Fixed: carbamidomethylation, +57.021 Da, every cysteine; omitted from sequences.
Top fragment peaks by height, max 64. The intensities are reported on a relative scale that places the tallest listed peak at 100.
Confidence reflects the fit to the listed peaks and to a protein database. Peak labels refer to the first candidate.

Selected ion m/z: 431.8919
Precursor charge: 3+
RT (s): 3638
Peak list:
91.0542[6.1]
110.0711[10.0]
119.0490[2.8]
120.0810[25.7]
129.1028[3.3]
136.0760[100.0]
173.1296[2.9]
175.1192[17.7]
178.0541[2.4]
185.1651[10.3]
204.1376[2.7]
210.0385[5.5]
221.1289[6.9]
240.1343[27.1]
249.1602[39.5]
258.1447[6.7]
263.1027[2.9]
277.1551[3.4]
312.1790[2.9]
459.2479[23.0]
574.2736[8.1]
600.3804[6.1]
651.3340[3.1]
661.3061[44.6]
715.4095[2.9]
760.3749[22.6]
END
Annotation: 175.12 -> y1, 312.18 -> y2, 459.25 -> y3, 574.27 -> y4, 661.31 -> y5, 760.37 -> y6, 277.16 -> b2, 249.16 -> a2, 240.13 -> int. IGS-H2O, 258.14 -> int. IGS, 263.10 -> int. DF, 110.07 -> imm(H), 120.08 -> imm(F), 136.08 -> imm(Y)
Hits:
1. YIGSLVSDFHR (confidence 0.99)
Modifications: none
Molecular formula: C59H88N16O17
Monoisotopic mass: 1292.6513 Da
Mass error: +2.0 ppm
Protein: fructose-bisphosphatase (BN1205_004290, A0A0F7VES8)
Position in protein: 274-284
Species: Toxoplasma gondii
Observed mass: 1292.654 Da
Order not fixed by the main ion series: Y1-I2, G3-L5

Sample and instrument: The sample originates from Toxoplasma gondii RH. The sample: strain: RH; material: tachyzoites (purified from human foreskin fibroblasts); treatment: biotin 160 µM; time: 18 h; medium: D10 medium on human foreskin fibroblasts; extract: streptavidin pull-down of biotinylated proteins, on-bead trypsin digest. The proteins underwent trypsin digestion. Data were collected on Q Exactive.